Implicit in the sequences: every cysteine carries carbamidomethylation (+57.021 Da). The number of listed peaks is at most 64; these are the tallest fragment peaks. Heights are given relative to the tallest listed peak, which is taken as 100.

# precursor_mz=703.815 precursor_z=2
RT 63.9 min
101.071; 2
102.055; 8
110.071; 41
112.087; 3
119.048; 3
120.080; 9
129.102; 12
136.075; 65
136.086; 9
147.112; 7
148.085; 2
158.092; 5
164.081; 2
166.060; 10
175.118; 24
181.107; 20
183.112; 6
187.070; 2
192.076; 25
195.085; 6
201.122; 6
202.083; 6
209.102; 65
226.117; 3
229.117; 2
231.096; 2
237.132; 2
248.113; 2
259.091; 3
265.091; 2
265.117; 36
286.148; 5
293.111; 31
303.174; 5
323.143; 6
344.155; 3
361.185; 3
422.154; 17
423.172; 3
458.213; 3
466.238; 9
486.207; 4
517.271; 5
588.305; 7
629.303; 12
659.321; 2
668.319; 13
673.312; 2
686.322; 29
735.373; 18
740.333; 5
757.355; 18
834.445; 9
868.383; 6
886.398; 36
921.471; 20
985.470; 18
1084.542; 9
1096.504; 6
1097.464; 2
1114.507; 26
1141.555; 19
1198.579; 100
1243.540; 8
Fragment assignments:
175.118,y1 +R
303.174,y2 +Q
466.238,y3 +Y
629.303,y4 +Y
757.355,y5 +Q
886.398,y6 +E
985.470,y7 +V
1114.507,y8 +E
1243.540,y9 +E
293.111,b2 +YE
422.154,b3 +E
158.092,y1-NH3
286.148,y2-NH3
740.333,y5-NH3
868.383,y6-H2O
1096.504,y8-H2O
265.117,a2
101.071,imm(Q)
102.055,imm(E)
112.087,imm(R-NH3)
136.075,imm(Y)
Candidate peptides:
#1 YEEVEQYYQR (confidence 0.99)
Modifications: none
Matched intensity: 41%
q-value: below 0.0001
Precursor neutral mass: 1405.615 Da
Residues the ladder does not order: none

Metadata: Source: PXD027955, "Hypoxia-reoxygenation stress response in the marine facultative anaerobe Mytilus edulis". The sample was sourced from Mytilus edulis. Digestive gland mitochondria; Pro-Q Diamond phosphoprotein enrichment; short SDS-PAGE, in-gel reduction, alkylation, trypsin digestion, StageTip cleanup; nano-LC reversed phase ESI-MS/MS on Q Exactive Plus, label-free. Sample conditions: material: digestive gland mitochondria; extract: phosphoprotein enrichment; treatment: normoxic control. The protease here was trypsin.